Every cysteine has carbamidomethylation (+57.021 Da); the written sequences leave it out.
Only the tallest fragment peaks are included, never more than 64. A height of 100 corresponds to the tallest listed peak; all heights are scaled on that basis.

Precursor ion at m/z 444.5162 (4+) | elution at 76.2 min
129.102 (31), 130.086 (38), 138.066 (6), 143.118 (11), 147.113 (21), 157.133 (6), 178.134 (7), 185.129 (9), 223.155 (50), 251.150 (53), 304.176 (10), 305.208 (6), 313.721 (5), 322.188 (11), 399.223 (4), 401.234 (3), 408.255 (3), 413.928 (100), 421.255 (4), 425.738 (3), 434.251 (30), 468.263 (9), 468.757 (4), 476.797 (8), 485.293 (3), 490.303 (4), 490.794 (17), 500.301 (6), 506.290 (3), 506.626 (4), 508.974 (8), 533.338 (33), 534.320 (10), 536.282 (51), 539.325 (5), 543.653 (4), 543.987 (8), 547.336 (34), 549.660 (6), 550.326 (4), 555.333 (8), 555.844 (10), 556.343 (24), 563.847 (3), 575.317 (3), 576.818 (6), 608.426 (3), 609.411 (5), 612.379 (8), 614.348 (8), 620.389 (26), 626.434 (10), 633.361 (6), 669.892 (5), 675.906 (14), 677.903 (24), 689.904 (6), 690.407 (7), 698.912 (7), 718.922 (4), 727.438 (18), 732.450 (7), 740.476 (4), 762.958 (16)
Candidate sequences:
#1 HLAVDIRMVNPRLLK (99%)
PTMs: none
Elemental formula: C79H139N25O19S
Precursor error: -2.4 ppm
Intensity explained: 65%
Cleavages seen: 10 of 14
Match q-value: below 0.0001
From protein: Large ribosomal subunit protein uL6 (LOC113497792, A0A7E5VYY3)
Organism: Trichoplusia ni
Interpreted peaks: 147.113 y1, 626.434 y5, 313.721 y5++, 740.476 y6, 563.847 y9++, 620.389 y10++, 413.928 y10+++, 677.903 y11++, 727.438 y12++, 485.293 y12+++, 762.958 y13++, 508.974 y13+++, 251.150 b2, 322.188 b3, 421.255 b4, 536.282 b5, 468.757 b8++, 575.317 b10++, 468.263 b12+++, 543.653 b14+++, 129.102 y1-H2O, 130.086 y1-NH3, 609.411 y5-NH3, 305.208 y5-NH3++, 555.333 y9-NH3++, 718.922 y12-NH3++, 304.176 b3-H2O, 223.155 a2, 157.133 internal-LA-CO, 185.129 internal-LA, 399.223 internal-LAVD, 401.234 internal-IRM, 500.301 internal-IRMV, 543.987 b14+++ 13C

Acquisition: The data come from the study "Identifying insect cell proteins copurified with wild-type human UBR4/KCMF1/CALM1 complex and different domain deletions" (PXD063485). Source organism: Trichoplusia ni. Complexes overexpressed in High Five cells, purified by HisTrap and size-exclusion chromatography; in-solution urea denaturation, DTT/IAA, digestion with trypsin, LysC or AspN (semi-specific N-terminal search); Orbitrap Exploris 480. Experimental condition: strain: High Five cells; material: purified recombinant human UBR4/KCMF1/CALM1 complex with copurified insect proteins; extract: HisTrap affinity and size-exclusion purification. Peptides were produced with trypsin as the protease. Peptides were fragmented with HCD and the spectra were recorded on Orbitrap Exploris 480.